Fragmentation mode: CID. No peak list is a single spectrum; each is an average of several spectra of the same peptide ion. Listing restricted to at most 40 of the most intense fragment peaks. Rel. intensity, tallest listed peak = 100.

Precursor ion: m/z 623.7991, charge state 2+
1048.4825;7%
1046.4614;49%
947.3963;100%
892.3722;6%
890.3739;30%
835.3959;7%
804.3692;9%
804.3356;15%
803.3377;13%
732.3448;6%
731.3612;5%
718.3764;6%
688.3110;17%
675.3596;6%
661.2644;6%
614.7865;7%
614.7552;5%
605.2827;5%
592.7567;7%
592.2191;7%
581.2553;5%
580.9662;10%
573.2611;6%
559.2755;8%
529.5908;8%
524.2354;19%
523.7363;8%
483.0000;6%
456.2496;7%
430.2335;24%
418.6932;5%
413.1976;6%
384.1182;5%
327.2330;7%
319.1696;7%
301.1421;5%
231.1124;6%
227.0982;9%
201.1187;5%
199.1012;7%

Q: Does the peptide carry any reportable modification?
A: The answer is no.

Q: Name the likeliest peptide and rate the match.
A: TVVGSDEEAPSR
Posterior probability: 0.99
Lower-ranked matches: none

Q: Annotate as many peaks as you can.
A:
mz,ion
947.3963,y9
1046.4614,y10
890.3739,y8
430.2335,y4
688.3110,b7
803.3377,y7
523.7363,y10^2
559.2755,b6
614.7865,precursor-H2O^2
413.1976,y4-NH3
573.2611,y11^2
201.1187,b2

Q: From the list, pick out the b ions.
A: b2, b6 and b7.

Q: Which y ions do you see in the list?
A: y4, y7, y8, y9, y10 and y11.